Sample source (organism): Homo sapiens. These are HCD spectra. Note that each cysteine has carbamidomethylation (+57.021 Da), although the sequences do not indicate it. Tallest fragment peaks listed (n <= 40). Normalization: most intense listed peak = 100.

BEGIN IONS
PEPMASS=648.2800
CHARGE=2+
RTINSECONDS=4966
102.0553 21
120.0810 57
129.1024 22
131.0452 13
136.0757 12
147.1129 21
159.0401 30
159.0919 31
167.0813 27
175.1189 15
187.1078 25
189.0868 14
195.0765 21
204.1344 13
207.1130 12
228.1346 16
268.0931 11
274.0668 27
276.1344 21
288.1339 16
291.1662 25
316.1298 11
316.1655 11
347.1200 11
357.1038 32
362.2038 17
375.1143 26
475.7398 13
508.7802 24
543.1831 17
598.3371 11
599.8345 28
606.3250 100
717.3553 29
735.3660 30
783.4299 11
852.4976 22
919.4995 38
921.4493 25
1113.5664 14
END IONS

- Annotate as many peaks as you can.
  147.11 = y1+ +K; 204.13 = y2+ +G; 291.17 = y3+ +S; 362.20 = y4+ +A; 606.33 = y6+ +PF; 735.37 = y7+ +E; 921.45 = y8+ +W; 159.04 = b1+ +(carb)-D; 274.07 = b2+ +D; 375.11 = b3+ +T; 129.10 = y1-H2O+; 187.11 = y2-NH3+; 717.36 = y7-H2O+; 357.10 = b3-H2O+; 543.18 = b4-H2O+; 131.05 = a1+; 347.12 = a3+; 288.13 = int(TW); 316.13 = int(WE); 316.17 = int(PFA); 102.06 = immonium E; 120.08 = immonium F; 159.09 = immonium W

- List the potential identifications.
  (carb)-DDTWEPFASGK [0.99]